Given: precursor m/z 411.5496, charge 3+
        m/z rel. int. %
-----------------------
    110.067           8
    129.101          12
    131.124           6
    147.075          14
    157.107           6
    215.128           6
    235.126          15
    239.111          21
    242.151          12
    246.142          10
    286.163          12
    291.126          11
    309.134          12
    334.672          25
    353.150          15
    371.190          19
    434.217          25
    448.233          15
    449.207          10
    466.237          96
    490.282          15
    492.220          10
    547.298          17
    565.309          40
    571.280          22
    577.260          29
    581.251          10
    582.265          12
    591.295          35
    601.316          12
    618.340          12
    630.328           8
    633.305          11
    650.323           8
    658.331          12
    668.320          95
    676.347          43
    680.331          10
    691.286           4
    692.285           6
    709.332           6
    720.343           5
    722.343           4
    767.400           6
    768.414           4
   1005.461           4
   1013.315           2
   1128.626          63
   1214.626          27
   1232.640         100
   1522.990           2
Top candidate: HTNLVPHGTEK
ID confidence: 0.99
Calculated mass: 1231.6309 Da
Precursor mass error: -3.2 ppm
Cleavages seen: 6 of 10
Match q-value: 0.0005
Measured neutral mass: 1231.627 Da
Residues whose order the peaks leave open: H1-T2, G8-K11
Marked peaks: y4 (434.217) | y5 (571.280) | y6 (668.320) | y6^2+ (334.672) | y7 (767.400) | b2 (239.111) | b3 (353.150) | b4 (466.237) | b5 (565.309) | y1-H2O (129.101) | y6-H2O (650.323) | b4-H2O (448.233) | b4-NH3 (449.207) | b5-H2O (547.298) | a1 (110.067) | precursor (1232.640) | y7 iso1 (768.414)

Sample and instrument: Protease for the digest: trypsin.